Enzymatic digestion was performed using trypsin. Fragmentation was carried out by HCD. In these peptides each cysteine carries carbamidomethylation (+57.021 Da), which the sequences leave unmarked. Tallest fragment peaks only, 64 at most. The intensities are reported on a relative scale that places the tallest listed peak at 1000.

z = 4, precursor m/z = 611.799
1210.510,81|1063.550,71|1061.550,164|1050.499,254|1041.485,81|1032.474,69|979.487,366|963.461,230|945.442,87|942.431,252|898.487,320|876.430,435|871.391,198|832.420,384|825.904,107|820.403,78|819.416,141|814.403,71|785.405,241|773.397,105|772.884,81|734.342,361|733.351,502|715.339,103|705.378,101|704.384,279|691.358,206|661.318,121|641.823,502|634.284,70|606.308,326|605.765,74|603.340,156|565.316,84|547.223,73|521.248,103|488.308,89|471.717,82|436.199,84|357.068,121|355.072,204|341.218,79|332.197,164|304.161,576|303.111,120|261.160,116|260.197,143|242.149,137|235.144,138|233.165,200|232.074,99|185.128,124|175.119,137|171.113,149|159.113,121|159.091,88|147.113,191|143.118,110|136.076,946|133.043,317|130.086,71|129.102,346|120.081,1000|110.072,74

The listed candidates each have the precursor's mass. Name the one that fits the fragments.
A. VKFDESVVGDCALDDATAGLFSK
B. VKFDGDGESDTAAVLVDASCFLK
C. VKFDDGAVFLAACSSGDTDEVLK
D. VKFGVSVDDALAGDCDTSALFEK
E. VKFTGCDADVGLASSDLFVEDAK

Answer: C (VKFDDGAVFLAACSSGDTDEVLK). Counting the matched b and y ions gives 2 for A, 2 for B, 13 for C, 1 for D and 3 for E.

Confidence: 0.99
Peak assignments: imm F = 120.081, y1-H2O = 129.102, y1-NH3 = 130.086, imm C(cam) = 133.043, y1 = 147.113, y2 = 260.197, int AAC = 303.111, int FLA = 332.197, y4 = 488.308, y5 = 603.340, y11++ = 605.765, y6 = 704.384, b7-H2O = 715.339, b7 = 733.351, b8-H2O = 814.403, y7 = 819.416, b8 = 832.420, y8 = 876.430, y9-H2O = 945.442, y9 = 963.461, b9 = 979.487, y10-H2O = 1032.474, y10 = 1050.499